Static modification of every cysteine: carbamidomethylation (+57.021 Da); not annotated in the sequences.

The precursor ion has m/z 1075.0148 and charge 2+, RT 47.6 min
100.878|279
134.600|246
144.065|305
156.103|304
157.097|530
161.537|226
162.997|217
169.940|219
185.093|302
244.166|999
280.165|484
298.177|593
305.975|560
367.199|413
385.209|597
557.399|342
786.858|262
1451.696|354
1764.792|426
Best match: SPLSPDTPSSEEVSYEVTPK 90%
Modified residues: none
Chemical formula: C93H145N21O37
Calculated mass: 2148.0110 Da
Precursor mass error: +1.9 ppm
Intensity explained: 56%
Backbone bonds with an ion: 5 of 19
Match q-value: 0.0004
From protein: Ankyrin-2 (ANK2, Q01484)
Residues: 2534-2553
Protein's organism: Homo sapiens
Residues the ladder does not order: S1-P2, P5-T7, P8-T18, P19-K20
Peak labels: {"y2": 244.166, "b4": 385.209, "b3": 298.177, "a2": 157.097, "b3-H2O": 280.165, "b4-H2O": 367.199, "y13": 1451.696, "b2": 185.093}

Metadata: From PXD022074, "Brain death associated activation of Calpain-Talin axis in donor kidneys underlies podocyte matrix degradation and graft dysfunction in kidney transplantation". This one is from Homo sapiens. Sample details: run type: fraction series; material: kidney cortex biopsy, pooled; fraction: gel slice 01. Peptides were generated by digestion with trypsin. The peptides were measured on Q Exactive HF.